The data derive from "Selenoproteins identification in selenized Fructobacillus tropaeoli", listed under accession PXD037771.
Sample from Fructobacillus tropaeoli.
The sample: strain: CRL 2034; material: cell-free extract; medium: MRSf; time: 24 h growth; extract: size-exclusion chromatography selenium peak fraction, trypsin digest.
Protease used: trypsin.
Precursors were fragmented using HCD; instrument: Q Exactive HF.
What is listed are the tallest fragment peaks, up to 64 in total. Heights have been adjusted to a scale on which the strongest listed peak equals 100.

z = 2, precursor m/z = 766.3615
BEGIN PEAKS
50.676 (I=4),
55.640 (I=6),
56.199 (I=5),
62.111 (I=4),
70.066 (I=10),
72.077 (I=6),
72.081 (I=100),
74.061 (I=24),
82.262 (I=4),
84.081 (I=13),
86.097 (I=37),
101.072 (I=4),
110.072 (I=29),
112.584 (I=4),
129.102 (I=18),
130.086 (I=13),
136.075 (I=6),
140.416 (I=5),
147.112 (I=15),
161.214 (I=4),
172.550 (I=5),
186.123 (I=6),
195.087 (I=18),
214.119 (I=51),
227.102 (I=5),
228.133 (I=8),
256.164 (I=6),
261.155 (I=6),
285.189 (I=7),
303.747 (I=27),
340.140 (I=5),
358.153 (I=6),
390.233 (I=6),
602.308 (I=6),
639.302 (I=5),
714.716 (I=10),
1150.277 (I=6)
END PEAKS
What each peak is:
70.066,Imm-P
72.081,Imm-V
84.081,Imm-K-NH3
86.097,Imm-L/I
110.072,Imm-H
129.102,y1-H2O
130.086,y1-NH3
136.075,Imm-Y
147.112,y1
186.123,internal VN-CO
195.087,b2
214.119,internal VN
340.140,b3-H2O
358.153,b3
390.233,y4
602.308,y6
Peptide call: HGYLDVNMPDGSVK, fairly high
PTMs: none
Theoretical neutral mass: 1530.7137 Da
Error: -3.4 ppm
Protein: Aspartyl/glutamyl-tRNA(Asn/Gln) amidotransferase subunit B (gatB, A0ABN9YS00)
Protein positions: 105-118
Neutral mass: 1530.708 Da